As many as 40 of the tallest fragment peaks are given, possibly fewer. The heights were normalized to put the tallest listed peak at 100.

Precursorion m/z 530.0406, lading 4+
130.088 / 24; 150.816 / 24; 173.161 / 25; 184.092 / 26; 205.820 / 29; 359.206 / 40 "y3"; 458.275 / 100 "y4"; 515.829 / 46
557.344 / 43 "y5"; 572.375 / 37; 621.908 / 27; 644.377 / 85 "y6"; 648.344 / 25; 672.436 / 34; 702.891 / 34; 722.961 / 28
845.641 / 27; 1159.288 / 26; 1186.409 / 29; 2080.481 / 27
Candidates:
- QENGFKLTAEELLSVVSPR: tentative
Neutral mass: 2116.133 Da

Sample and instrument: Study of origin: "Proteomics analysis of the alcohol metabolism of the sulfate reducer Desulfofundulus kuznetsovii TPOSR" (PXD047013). This sample is of Desulfofundulus sp. TPOSR origin. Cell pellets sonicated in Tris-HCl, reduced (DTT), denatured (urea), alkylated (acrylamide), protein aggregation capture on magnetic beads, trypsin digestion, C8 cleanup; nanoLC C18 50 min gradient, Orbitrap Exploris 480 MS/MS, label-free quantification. Experimental condition: strain: TPOSR (DSM 110707); genome: GCF_011393055.1; material: cells; treatment: lactate (20 mM) as electron donor; time: mid-exponential phase. enzyme=trypsin. For these measurements the instrument was Orbitrap Exploris 480 and fragmentation was done by HCD.